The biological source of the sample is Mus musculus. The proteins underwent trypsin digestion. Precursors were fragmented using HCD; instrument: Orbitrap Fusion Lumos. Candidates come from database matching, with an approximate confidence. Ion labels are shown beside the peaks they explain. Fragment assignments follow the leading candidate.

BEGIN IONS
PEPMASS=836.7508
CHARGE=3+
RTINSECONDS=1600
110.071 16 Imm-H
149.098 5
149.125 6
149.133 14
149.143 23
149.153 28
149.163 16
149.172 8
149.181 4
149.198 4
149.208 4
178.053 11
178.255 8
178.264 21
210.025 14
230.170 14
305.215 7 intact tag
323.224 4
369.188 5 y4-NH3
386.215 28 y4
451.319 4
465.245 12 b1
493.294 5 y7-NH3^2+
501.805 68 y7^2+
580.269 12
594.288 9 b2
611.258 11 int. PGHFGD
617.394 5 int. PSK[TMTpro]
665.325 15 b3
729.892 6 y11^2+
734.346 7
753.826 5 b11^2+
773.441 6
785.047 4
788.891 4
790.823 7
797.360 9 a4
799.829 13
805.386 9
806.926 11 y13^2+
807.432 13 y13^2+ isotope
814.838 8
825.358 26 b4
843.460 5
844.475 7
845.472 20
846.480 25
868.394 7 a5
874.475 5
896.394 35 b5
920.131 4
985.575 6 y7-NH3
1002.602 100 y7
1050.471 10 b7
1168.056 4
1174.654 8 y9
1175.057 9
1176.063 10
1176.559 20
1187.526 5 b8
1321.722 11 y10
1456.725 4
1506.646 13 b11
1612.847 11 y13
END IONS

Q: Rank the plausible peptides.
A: [TMTpro]-C[Carbamidomethyl]EAC[Carbamidomethyl]APGHFGDPSK[TMTpro]PGGR [very strong]

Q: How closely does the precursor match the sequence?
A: The theoretical value, m/z 836.7504, yields a relative error of +0.4 ppm.

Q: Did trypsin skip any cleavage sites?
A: Zero.

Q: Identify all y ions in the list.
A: y4, y7, y9, y10, y11 and y13.